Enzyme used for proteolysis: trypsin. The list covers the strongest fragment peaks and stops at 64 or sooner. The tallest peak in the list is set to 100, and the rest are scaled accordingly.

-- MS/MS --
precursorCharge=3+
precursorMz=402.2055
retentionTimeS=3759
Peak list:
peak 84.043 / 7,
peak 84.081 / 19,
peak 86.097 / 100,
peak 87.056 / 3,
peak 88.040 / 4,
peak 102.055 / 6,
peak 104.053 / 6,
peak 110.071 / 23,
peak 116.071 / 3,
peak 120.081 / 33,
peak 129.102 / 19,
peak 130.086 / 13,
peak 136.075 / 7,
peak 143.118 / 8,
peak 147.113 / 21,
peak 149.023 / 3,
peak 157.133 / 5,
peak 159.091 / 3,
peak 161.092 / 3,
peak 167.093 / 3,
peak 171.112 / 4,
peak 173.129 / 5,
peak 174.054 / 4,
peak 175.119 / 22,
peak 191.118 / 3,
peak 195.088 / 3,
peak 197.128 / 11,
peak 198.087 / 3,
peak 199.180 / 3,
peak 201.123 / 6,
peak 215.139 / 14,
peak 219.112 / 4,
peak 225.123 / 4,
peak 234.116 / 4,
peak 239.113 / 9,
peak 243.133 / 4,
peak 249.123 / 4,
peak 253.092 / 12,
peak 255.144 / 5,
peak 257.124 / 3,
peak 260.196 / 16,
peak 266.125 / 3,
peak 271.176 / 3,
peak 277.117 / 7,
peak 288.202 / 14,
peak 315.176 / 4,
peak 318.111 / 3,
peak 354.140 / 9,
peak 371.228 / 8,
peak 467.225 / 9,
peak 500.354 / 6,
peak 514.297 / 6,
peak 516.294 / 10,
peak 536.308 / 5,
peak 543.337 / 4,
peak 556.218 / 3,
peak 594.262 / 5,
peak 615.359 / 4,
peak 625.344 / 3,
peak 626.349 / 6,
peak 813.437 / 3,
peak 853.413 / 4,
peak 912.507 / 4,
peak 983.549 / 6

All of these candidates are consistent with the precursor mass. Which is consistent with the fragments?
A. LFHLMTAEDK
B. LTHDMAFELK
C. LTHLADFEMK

The answer is B. Count of matched b and y ions: 1 for A, 7 for B and 3 for C.

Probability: 99%
Explained peaks: 84.081 is immonium K-NH3, 86.097 is immonium L/I, 88.040 is immonium D, 102.055 is immonium E, 104.053 is immonium M, 110.071 is immonium H, 120.081 is immonium F, 129.102 is y1-H2O, 130.086 is y1-NH3, 147.113 is y1, 191.118 is internal-AF-CO, 197.128 is b2-H2O, 215.139 is b2, 219.112 is internal-AF, 225.123 is internal-EL-H2O, 234.116 is b4++, 239.113 is internal-TH, 243.133 is internal-EL, 249.123 is internal-FE-CO, 253.092 is internal-HD, 260.196 is y2, 277.117 is internal-FE, 318.111 is internal-DMA, 354.140 is internal-THD, 371.228 is y3-H2O, 467.225 is b4, 536.308 is y4, 853.413 is y7